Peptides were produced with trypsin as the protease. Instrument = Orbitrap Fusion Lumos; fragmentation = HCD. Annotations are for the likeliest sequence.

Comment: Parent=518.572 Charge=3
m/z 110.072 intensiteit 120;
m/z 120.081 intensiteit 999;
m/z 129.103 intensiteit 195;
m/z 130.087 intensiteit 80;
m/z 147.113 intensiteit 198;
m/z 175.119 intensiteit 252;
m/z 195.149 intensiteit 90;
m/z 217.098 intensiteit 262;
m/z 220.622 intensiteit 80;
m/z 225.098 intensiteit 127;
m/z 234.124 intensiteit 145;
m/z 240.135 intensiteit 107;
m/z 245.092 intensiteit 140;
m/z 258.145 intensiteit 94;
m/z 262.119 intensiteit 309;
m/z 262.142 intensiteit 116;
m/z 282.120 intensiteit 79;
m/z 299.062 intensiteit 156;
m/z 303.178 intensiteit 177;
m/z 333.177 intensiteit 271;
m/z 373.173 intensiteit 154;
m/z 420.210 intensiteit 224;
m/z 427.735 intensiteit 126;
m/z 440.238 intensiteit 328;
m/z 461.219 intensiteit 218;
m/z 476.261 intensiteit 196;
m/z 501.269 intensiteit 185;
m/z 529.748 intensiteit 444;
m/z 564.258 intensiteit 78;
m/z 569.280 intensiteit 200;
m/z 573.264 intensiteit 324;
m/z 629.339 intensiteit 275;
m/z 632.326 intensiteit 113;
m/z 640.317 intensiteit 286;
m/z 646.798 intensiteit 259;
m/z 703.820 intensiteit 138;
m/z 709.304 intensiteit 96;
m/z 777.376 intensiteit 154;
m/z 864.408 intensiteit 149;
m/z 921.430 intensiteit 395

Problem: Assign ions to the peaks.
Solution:
y1: 175.119
y3: 303.178
y4: 440.238
y4++: 220.622
y5: 569.280
y6: 640.317
y7: 777.376
y8: 864.408
y9: 921.430
y9++: 461.219
y10++: 529.748
y11++: 573.264
y12++: 646.798
y13++: 703.820
b2: 262.119
y11-H2O++: 564.258
b2-NH3: 245.092
a2: 234.124
internal SH: 225.098
internal SHG: 282.120
H immonium: 110.072
F immonium: 120.081

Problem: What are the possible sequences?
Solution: FNFSHGSHAEHGAR
Reliability: very strong, 99%

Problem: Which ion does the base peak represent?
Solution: Peak m/z 120.081 -> F immonium: the immonium ion of phenylalanine.

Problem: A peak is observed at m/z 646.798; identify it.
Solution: The signal at m/z 646.798 corresponds to y12++, namely the last 12 residues (FSHGSHAEHGAR), charge 2+.

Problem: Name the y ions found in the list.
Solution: y1, y3, y4, y5, y6, y7, y8, y9, y10, y11, y12 and y13.

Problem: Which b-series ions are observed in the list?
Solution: b2.